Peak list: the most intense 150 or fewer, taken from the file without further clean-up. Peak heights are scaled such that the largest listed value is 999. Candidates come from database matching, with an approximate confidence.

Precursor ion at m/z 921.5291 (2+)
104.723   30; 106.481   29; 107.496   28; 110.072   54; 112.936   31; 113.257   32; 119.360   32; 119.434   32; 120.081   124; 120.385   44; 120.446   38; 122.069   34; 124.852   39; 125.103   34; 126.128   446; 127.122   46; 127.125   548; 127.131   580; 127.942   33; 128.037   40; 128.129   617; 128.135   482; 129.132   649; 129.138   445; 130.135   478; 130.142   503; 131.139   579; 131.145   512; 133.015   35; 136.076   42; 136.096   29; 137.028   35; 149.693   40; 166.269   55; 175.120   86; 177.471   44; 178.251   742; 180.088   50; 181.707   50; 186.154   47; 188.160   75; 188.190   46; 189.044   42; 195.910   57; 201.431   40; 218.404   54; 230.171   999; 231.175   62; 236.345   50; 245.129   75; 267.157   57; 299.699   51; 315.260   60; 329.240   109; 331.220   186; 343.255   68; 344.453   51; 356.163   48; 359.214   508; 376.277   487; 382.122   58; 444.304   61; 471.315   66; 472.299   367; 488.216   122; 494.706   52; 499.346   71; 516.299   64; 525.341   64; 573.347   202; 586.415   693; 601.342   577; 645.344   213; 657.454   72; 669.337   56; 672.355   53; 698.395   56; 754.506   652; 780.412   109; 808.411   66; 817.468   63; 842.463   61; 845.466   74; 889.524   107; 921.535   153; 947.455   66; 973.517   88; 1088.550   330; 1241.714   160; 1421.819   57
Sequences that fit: {"[+229.1629]-ELEPFQDPAPLK[+229.1629]": "99%"}
Mods: a TMT 6/10/11-plex tag on the N-terminus and a TMT 6/10/11-plex tag on K12; Theoretical neutral mass: 1841.0340 Da; Precursor error: +5.2 ppm; Explained intensity: 75%; Bonds covered: 10 of 11
Fragment matches: 230.17 whole tag, 586.42 y3, 754.51 y5, 129.13 reporter ion, 128.13 reporter ion, 127.13 reporter ion, 131.14 reporter ion, 601.34 b3, 127.13 reporter ion, 131.15 reporter ion, 359.21 b1, 130.14 reporter ion, 376.28 y1, 128.14 reporter ion, 130.14 reporter ion, 126.13 reporter ion, 129.14 reporter ion, 472.30 b2, 1088.55 b7, 573.35 a3, 331.22 a1, 1241.71 y9, 120.08 Imm-F, 488.22 internal PFQD, 973.52 b6, 245.13 internal PF, 845.47 b5, 657.45 y4, 817.47 a5, 231.18 whole tag isotope, 444.30 a2, 698.40 b4, 127.12 reporter ion

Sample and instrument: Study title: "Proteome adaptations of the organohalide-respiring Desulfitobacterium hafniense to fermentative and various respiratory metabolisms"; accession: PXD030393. This one is from Desulfitobacterium hafniense DCB-2. Sample conditions: strain: DCB-2; material: cells; extract: OFF-Gel peptide fraction; fraction: 01. Proteolysis was carried out with trypsin. Precursors were fragmented using HCD; instrument: Orbitrap Fusion Lumos.